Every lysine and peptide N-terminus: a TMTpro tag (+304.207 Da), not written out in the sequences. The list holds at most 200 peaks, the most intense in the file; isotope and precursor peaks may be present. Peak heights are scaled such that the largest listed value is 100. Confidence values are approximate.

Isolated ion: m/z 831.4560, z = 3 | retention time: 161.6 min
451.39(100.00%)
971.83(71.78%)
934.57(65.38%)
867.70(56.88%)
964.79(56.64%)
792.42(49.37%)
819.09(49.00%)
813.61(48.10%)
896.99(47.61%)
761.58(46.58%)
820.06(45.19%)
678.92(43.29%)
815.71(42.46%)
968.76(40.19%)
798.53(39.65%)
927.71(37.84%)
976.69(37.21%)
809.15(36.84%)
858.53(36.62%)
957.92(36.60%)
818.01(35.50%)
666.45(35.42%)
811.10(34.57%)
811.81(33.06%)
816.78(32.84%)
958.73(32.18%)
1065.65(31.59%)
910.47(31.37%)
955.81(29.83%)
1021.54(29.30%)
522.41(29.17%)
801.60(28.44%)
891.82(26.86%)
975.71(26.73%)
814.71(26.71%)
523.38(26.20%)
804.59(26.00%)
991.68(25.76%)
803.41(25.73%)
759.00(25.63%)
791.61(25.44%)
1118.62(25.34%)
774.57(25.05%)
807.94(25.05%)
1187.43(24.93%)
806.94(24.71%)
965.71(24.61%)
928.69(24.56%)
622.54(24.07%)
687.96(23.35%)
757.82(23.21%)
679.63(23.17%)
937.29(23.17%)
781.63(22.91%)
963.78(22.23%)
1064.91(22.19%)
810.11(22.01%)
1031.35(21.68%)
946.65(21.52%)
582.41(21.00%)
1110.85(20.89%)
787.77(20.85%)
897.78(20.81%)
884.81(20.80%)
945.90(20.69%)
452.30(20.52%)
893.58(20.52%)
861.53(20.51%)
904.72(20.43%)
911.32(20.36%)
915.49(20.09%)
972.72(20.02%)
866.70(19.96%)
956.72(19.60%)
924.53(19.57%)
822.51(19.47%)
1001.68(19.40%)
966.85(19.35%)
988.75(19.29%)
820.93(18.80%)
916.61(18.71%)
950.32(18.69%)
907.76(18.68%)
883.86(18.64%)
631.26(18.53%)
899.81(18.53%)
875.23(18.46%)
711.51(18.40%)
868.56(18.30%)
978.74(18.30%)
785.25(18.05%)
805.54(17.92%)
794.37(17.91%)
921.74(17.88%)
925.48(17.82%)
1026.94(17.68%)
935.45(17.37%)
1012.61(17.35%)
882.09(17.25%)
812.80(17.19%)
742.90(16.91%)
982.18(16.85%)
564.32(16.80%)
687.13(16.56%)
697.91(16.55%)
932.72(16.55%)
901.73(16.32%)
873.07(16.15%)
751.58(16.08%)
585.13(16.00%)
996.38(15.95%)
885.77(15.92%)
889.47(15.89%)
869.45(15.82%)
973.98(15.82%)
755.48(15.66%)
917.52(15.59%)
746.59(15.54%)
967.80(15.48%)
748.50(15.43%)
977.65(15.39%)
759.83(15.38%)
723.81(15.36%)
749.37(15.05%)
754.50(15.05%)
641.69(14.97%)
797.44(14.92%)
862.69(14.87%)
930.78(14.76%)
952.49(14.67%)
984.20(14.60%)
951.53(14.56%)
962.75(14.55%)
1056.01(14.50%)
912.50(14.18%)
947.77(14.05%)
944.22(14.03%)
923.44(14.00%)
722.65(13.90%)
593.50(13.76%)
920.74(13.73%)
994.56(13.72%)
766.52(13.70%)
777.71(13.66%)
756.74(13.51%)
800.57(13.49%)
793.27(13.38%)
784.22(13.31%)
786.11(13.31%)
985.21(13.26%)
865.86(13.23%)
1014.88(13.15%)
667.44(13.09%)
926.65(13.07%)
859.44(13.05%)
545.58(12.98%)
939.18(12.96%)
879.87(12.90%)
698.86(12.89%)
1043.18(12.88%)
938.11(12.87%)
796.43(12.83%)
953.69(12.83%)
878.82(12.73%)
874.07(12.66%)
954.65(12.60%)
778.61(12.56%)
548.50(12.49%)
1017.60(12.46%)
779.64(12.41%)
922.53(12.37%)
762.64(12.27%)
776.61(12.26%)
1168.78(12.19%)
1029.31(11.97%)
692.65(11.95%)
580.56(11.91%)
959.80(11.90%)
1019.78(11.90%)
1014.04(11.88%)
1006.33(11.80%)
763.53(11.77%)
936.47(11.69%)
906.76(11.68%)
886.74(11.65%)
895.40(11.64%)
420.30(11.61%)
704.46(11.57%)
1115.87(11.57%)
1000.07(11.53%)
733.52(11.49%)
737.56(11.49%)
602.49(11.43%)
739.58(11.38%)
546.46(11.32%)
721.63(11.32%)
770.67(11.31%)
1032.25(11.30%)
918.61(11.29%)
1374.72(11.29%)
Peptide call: GATIVDALDTLFIM[Oxidation]EMK
P(correct): 0.90
Modifications: oxidation on M14 | Formula: C99[13C]14H188N20[15N]4O33S2 | Theoretical neutral mass: 2491.3563 Da | Intensity explained: 13% | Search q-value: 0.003 | Protein: Mannosyl-oligosaccharide 1,2-alpha-mannosidase IA (MAN1A1, P33908) | Protein positions: 238-254 | Species: Homo sapiens
Annotated peaks: 451.39 -> y1, 452.30 -> y1 isotope, 582.41 -> y2, 678.92 -> b11-18^2, 711.51 -> y3, 746.59 -> b5, 761.58 -> b12^2, 809.15 -> b13-18^2, 818.01 -> b13^2, 858.53 -> y4, 859.44 -> y4 isotope, 861.53 -> b6, 971.83 -> y5, 972.72 -> y5 isotope, 1118.62 -> y6

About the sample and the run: Source organism: Homo sapiens. Peptides were generated by digestion with trypsin. The fragmentation method was CID, and the measurements were made on Orbitrap Fusion Lumos. Fragments were measured at unit resolution, so match them within 0.5 m/z.